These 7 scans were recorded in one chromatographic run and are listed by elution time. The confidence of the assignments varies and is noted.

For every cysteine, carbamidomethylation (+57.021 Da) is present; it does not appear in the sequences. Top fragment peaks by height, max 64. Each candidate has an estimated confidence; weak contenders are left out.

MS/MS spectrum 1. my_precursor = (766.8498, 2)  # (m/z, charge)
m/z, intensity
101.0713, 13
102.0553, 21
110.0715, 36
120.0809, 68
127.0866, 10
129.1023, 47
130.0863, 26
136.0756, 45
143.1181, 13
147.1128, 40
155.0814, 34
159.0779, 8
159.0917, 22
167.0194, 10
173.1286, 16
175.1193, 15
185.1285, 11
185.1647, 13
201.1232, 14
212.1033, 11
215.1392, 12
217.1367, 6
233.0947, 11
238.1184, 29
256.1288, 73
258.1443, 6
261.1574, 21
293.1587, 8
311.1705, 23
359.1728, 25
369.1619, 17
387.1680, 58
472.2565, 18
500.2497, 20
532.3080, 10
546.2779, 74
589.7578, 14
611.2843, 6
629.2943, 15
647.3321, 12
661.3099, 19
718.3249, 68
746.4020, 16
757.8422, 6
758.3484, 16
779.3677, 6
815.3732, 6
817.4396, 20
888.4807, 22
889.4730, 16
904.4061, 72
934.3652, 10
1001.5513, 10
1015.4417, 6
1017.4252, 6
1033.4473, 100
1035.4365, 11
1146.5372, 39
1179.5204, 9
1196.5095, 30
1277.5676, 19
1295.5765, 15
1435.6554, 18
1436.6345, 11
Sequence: PGTMIEWGN(deam)NWAR (firm)
PTMs: deamidation on N9 | Protein: Protein NipSnap homolog 1 (NIPSNAP1, Q9BPW8)
Fragment annotation:
| m/z | ion |
|---|---|
| 175.12 | y_1 |
| 546.28 | y_4 |
| 661.31 | y_5 |
| 718.32 | y_6 |
| 904.41 | y_7 |
| 1033.45 | y_8 |
| 1146.54 | y_9 |
| 1277.57 | y_10 |
| 1435.66 | y_12 |
| 155.08 | b_2 |
| 256.13 | b_3 |
| 387.17 | b_4 |
| 500.25 | b_5 |
| 629.29 | b_6 |
| 815.37 | b_7 |
| 1015.44 | y_8-H2O |
| 238.12 | b_3-H2O |
| 369.16 | b_4-H2O |
| 611.28 | b_6-H2O |
| 127.09 | a_2 |
| 359.17 | a_4 |
| 472.26 | a_5 |
| 757.84 | precursor-H2O 2+ |
| 159.08 | int. GT |
| 233.09 | int. TM |
| 102.06 | imm E |
| 159.09 | imm W |

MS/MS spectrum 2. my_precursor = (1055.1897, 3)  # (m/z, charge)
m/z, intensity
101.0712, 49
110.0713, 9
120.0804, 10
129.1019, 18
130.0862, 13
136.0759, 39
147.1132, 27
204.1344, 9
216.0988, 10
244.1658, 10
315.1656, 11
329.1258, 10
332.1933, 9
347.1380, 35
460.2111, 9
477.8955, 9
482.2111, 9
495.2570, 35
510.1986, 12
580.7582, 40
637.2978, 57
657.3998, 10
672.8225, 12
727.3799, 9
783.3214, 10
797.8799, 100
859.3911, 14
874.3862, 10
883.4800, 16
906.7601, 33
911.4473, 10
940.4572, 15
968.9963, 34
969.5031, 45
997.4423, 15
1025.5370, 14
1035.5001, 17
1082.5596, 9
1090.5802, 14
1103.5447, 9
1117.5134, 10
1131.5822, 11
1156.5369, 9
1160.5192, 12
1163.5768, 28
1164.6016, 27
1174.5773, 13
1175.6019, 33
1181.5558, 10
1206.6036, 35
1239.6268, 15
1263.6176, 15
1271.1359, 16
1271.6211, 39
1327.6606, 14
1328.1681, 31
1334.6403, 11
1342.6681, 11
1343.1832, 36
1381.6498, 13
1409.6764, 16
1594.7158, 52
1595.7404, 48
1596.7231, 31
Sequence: MSQYLESM(ox)QIGDTIEFRGPSGLLVYQGK (good)
PTMs: oxidation on M8 | Protein: NADH-cytochrome b5 reductase 3 (CYB5R3, P00387)
Fragment annotation:
| m/z | ion |
|---|---|
| 147.11 | y_1 |
| 204.13 | y_2 |
| 332.19 | y_3 |
| 495.26 | y_4 |
| 969.00 | y_18 2+ |
| 1025.54 | y_19 2+ |
| 1206.60 | y_22 2+ |
| 1271.14 | y_23 2+ |
| 1327.66 | y_24 2+ |
| 347.14 | b_3 |
| 510.20 | b_4 |
| 129.10 | y_1-H2O |
| 130.09 | y_1-NH3 |
| 315.17 | y_3-NH3 |
| 329.13 | b_3-H2O |
| 1596.72 | b_14-NH3 |
| 101.07 | imm Q |
| 120.08 | imm F |
| 136.08 | imm Y |
| 969.50 | y_18 2+ isotope |
| 1328.17 | y_24 2+ isotope |

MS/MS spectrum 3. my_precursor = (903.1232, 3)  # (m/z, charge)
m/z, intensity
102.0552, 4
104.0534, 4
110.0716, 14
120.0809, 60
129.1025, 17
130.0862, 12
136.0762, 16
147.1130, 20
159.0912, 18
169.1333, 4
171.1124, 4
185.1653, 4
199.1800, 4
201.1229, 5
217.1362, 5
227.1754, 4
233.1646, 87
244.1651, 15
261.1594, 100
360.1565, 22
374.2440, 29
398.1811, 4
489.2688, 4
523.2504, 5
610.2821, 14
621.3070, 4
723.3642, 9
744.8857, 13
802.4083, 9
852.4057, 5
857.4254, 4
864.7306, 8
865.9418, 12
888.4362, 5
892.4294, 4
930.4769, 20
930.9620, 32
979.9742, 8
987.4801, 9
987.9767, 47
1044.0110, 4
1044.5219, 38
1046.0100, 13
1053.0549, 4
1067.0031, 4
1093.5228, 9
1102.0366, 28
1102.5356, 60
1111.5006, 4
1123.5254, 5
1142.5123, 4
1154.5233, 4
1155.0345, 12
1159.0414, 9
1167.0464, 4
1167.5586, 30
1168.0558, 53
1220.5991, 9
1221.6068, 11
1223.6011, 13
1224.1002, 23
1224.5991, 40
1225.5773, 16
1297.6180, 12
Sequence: IFLMDLNEQN(deam)PRAQALEISGGFDK (tentative); else IFLMDLN(deam)EQNPRAQALEISGGFDK (tentative); else IFLMDLNEQNPRAQ(deam)ALEISGGFDK (speculative)
Protein: Serum paraoxonase/lactonase 3 (PON3, Q15166)
Fragment annotation for the leading candidate:
| m/z | ion |
|---|---|
| 147.11 | y_1 |
| 523.25 | y_5 |
| 610.28 | y_6 |
| 723.36 | y_7 |
| 852.41 | y_8 |
| 744.89 | y_14 2+ |
| 802.41 | y_15 2+ |
| 930.96 | y_17 2+ |
| 987.98 | y_18 2+ |
| 1044.52 | y_19 2+ |
| 1102.04 | y_20 2+ |
| 1167.56 | y_21 2+ |
| 1224.10 | y_22 2+ |
| 1297.62 | y_23 2+ |
| 261.16 | b_2 |
| 374.24 | b_3 |
| 1223.60 | b_22 2+ |
| 129.10 | y_1-H2O |
| 130.09 | y_1-NH3 |
| 857.43 | y_16-H2O 2+ |
| 1093.52 | y_20-NH3 2+ |
| 1159.04 | y_21-NH3 2+ |
| 233.16 | a_2 |
| 201.12 | int. IS |
| 360.16 | int. LMD |
| 102.06 | imm E |
| 104.05 | imm M |
| 120.08 | imm F |
| 1102.54 | y_20 2+ isotope |
| 1168.06 | y_21 2+ isotope |
| 1224.60 | y_22 2+ isotope |

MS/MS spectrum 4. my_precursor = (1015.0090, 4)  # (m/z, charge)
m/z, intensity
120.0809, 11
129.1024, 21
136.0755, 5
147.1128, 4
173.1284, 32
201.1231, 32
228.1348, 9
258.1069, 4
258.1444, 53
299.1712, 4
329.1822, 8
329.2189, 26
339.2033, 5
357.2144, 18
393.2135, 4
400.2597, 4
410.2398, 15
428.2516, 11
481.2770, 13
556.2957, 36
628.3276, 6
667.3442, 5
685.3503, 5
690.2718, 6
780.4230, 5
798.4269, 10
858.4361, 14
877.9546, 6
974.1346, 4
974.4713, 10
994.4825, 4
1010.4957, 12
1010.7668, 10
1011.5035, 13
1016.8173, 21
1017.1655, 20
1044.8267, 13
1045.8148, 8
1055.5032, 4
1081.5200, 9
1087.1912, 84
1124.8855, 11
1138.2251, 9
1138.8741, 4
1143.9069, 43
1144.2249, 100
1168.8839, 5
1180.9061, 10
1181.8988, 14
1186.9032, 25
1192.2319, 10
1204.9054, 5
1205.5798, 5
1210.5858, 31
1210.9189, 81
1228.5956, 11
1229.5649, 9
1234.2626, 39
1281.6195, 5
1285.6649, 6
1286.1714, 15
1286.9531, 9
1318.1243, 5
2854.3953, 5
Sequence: SLGVAAEGLPDQYADGEAARVWQLYIGDTRSRTAEYK (good)
PTMs: none | Protein: Glycine N-methyltransferase (GNMT, Q14749)
Fragment annotation:
| m/z | ion |
|---|---|
| 147.11 | y_1 |
| 556.30 | y_9 2+ |
| 1285.66 | y_22 2+ |
| 1087.19 | y_28 3+ |
| 1124.89 | y_29 3+ |
| 1143.91 | y_30 3+ |
| 1186.90 | y_31 3+ |
| 1210.59 | y_32 3+ |
| 1234.26 | y_33 3+ |
| 201.12 | b_2 |
| 258.14 | b_3 |
| 357.21 | b_4 |
| 428.25 | b_5 |
| 628.33 | b_7 |
| 685.35 | b_8 |
| 798.43 | b_9 |
| 1010.50 | b_11 |
| 129.10 | y_1-H2O |
| 339.20 | b_4-H2O |
| 410.24 | b_5-H2O |
| 481.28 | b_6-H2O |
| 667.34 | b_8-H2O |
| 780.42 | b_9-H2O |
| 173.13 | a_2 |
| 329.22 | a_4 |
| 1010.77 | precursor-NH3 4+ |
| 228.13 | int. GVA |
| 258.11 | int. AEG |
| 299.17 | int. GVAA |
| 690.27 | int. PDQYAD |
| 136.08 | imm Y |
| 1011.50 | b_11 isotope |
| 1210.92 | y_32 3+ isotope |
| 1286.17 | y_22 2+ isotope |

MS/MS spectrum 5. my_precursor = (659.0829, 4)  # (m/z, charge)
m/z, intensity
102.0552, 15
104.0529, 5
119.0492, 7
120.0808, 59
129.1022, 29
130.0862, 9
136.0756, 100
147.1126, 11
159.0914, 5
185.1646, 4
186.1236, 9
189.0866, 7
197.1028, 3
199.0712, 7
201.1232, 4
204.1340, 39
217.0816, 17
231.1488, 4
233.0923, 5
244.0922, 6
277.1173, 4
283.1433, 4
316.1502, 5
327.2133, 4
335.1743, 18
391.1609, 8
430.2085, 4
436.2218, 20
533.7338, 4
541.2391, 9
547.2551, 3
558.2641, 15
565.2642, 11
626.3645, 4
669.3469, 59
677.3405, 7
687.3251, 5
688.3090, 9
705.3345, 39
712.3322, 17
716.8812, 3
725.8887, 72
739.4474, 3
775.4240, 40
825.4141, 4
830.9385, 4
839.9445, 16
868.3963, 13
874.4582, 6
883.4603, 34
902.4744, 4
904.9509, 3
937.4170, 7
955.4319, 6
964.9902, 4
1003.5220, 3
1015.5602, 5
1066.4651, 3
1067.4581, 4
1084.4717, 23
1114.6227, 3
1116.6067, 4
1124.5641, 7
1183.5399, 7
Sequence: KWDQFYSEVLGRPTTLFETMGK (firm)
PTMs: none
Fragment annotation:
| m/z | ion |
|---|---|
| 147.11 | y_1 |
| 204.13 | y_2 |
| 335.17 | y_3 |
| 436.22 | y_4 |
| 565.26 | y_5 |
| 712.33 | y_6 |
| 825.41 | y_7 |
| 1124.56 | y_10 |
| 669.35 | y_12 2+ |
| 725.89 | y_13 2+ |
| 775.42 | y_14 2+ |
| 839.94 | y_15 2+ |
| 883.46 | y_16 2+ |
| 964.99 | y_17 2+ |
| 430.21 | b_3 |
| 558.26 | b_4 |
| 705.33 | b_5 |
| 868.40 | b_6 |
| 955.43 | b_7 |
| 1084.47 | b_8 |
| 1183.54 | b_9 |
| 904.95 | b_15 2+ |
| 129.10 | y_1-H2O |
| 130.09 | y_1-NH3 |
| 186.12 | y_2-H2O |
| 547.26 | y_5-H2O |
| 716.88 | y_13-H2O 2+ |
| 830.94 | y_15-H2O 2+ |
| 874.46 | y_16-H2O 2+ |
| 541.24 | b_4-NH3 |
| 687.33 | b_5-H2O |
| 688.31 | b_5-NH3 |
| 937.42 | b_7-H2O |
| 1066.47 | b_8-H2O |
| 533.73 | b_8-H2O 2+ |
| 677.34 | a_5 |
| 189.09 | int. SE-CO |
| 199.07 | int. SE-H2O |
| 217.08 | int. SE |
| 244.09 | int. DQ |
| 277.12 | int. FE |
| 316.15 | int. SEV |
| 327.21 | int. LGR |
| 391.16 | int. DQF |
| 102.06 | imm E |
| 104.05 | imm M |
| 120.08 | imm F |
| 136.08 | imm Y |
| 159.09 | imm W |

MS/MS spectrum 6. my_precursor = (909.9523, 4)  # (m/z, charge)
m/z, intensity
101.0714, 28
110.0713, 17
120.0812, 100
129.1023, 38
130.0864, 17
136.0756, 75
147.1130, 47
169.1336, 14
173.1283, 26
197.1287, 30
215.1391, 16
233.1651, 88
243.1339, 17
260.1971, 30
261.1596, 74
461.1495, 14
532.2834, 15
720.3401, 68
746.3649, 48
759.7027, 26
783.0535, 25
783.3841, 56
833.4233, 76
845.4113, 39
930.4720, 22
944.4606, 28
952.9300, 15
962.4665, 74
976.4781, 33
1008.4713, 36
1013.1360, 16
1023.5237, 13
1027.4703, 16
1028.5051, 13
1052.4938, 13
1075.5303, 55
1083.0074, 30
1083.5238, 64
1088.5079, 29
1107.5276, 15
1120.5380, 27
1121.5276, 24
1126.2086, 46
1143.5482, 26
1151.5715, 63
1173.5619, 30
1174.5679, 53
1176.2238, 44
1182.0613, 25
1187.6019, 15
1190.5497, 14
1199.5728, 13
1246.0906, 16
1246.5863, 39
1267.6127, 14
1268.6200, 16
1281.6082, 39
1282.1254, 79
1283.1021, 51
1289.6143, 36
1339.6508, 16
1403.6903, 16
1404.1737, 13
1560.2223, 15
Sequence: IFINLPRSMDFEEAERSEPTQALELTEDDIK (good)
PTMs: none | Protein: Thioredoxin-like protein 1 (TXNL1, O43396)
Fragment annotation:
| m/z | ion |
|---|---|
| 147.11 | y_1 |
| 260.20 | y_2 |
| 720.34 | y_6 |
| 833.42 | y_7 |
| 962.47 | y_8 |
| 1075.53 | y_9 |
| 1283.10 | y_22 2+ |
| 1088.51 | y_28 3+ |
| 1126.21 | y_29 3+ |
| 261.16 | b_2 |
| 1187.60 | b_10 |
| 1083.01 | b_18 2+ |
| 1182.06 | b_20 2+ |
| 1246.09 | b_21 2+ |
| 1281.61 | b_22 2+ |
| 129.10 | y_1-H2O |
| 130.09 | y_1-NH3 |
| 944.46 | y_8-H2O |
| 1143.55 | y_20-NH3 2+ |
| 1173.56 | b_20-NH3 2+ |
| 233.17 | a_2 |
| 197.13 | int. LT-H2O |
| 215.14 | int. LT |
| 243.13 | int. LE |
| 461.15 | int. TEDD |
| 101.07 | imm Q |
| 120.08 | imm F |
| 1246.59 | b_21 2+ isotope |

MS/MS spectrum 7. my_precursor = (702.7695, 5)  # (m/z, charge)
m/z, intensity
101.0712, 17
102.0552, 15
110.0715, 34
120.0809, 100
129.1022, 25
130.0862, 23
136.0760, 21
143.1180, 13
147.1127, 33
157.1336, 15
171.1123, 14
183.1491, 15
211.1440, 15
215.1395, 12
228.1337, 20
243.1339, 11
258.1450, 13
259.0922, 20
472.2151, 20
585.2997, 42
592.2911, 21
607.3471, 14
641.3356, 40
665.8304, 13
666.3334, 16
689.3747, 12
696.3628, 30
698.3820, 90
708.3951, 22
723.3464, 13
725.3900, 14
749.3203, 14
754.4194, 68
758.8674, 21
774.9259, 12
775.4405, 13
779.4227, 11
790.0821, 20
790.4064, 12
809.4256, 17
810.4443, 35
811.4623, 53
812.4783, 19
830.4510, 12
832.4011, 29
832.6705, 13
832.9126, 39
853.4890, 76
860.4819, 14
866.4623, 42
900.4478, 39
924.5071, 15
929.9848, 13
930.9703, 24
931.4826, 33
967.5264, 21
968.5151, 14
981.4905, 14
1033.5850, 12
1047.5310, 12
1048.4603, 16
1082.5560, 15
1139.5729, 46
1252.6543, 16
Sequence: AREDLLLPIYHQVAVQFADFHDTPGRMLEK (good)
PTMs: none | Protein: Acetyl-CoA carboxylase 2 (ACACB, O00763)
Fragment annotation:
| m/z | ion |
|---|---|
| 147.11 | y_1 |
| 830.45 | y_7 |
| 592.29 | y_10 2+ |
| 665.83 | y_11 2+ |
| 723.35 | y_12 2+ |
| 758.87 | y_13 2+ |
| 832.40 | y_14 2+ |
| 981.49 | y_17 2+ |
| 900.45 | y_23 3+ |
| 472.22 | b_4 |
| 585.30 | b_5 |
| 698.38 | b_6 |
| 811.46 | b_7 |
| 725.39 | b_12 2+ |
| 774.93 | b_13 2+ |
| 810.44 | b_14 2+ |
| 129.10 | y_1-H2O |
| 130.09 | y_1-NH3 |
| 258.15 | y_2-H2O |
| 143.12 | int. VA-CO |
| 171.11 | int. VA |
| 183.15 | int. LP-CO |
| 211.14 | int. LP |
| 215.14 | int. LE-CO |
| 228.13 | int. QV |
| 243.13 | int. LE |
| 101.07 | imm Q |
| 102.06 | imm E |
| 110.07 | imm H |
| 120.08 | imm F |
| 136.08 | imm Y |
| 666.33 | y_11 2+ isotope |

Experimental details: The sample derives from Homo sapiens. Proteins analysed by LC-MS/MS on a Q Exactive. Experimental condition: method: Q Exactive, LC-MS/MS. The protease used was trypsin. Tandem mass spectra were obtained by HCD.